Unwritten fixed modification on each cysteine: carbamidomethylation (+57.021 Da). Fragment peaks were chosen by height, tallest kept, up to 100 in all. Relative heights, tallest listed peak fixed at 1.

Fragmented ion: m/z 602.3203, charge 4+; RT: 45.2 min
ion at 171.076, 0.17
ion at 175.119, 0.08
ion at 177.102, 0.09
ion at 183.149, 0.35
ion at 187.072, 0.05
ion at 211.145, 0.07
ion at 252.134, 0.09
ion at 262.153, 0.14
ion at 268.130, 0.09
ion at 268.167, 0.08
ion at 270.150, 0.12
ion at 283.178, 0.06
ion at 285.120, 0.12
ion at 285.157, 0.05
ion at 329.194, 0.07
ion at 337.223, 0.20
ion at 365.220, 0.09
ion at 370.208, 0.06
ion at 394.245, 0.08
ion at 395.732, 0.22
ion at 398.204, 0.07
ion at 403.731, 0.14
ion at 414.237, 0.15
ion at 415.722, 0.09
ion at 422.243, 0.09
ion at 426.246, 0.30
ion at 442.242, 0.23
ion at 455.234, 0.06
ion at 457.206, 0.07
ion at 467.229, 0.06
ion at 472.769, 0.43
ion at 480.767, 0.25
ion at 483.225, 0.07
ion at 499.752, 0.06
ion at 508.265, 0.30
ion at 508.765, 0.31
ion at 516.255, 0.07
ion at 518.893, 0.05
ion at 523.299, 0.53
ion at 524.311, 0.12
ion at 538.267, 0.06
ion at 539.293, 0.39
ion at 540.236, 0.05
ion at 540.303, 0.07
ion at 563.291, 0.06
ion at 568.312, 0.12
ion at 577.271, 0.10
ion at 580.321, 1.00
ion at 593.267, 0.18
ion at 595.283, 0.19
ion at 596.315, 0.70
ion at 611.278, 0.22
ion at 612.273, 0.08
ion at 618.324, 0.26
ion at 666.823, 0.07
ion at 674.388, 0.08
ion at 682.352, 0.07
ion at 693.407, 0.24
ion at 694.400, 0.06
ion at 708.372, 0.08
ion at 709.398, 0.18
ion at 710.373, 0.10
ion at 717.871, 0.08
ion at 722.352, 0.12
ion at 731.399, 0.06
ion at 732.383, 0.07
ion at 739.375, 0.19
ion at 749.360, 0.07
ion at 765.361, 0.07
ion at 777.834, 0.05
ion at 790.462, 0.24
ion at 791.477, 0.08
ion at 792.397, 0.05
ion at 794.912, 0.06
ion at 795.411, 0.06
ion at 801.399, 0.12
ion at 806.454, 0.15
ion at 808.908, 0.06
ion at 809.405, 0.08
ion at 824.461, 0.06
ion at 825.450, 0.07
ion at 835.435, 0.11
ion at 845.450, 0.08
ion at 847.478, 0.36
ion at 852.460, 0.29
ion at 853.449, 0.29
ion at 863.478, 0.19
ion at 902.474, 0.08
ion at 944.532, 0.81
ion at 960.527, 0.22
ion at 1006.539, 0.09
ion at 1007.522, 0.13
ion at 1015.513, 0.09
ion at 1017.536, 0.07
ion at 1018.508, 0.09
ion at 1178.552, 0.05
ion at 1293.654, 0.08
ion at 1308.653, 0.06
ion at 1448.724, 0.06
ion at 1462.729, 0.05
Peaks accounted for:
y(1): 175.119
y(3): 329.194
y(4): 426.246
y(5): 523.299
y(5)^2: 262.153
y(6): 580.321
y(7): 693.407
y(8): 790.462
y(8)^2: 395.732
y(9): 847.478
y(10): 944.532
y(10)^2: 472.769
b(3): 268.130
b(6): 483.225
b(7): 540.236
b(8): 611.278
b(10): 765.361
b(17): 1462.729
b(19)^2: 808.908
y(6)-17: 563.291
b(8)-18: 593.267
internal PGP: 252.134
internal GLP: 268.167
internal PGK: 283.178
internal GLN: 285.157
internal LPGP: 365.220
internal PGKD: 398.204
internal KDGL: 414.237
internal PGPIG: 422.243
internal P[Oxidation]GSAGA: 457.206
internal PGKDGL: 568.312
b(19)^2 13C: 809.405
Potential peptides:
1. GPP[Oxidation]GSAGAPGKDGLNGLPGPIGPPGPR (confidence 0.45)
2. GP[Oxidation]PGSAGAPGKDGLNGLPGPIGPPGPR (confidence 0.20)
3. GPPGSAGAP[Oxidation]GKDGLNGLPGPIGPPGPR (confidence 0.10)

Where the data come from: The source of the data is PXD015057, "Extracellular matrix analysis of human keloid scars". Organism of origin: Homo sapiens. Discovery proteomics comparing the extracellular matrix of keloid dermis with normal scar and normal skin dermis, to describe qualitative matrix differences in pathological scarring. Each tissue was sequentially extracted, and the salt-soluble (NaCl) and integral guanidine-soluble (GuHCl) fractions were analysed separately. Enzyme used for proteolysis: trypsin. Which instrument? Q Exactive.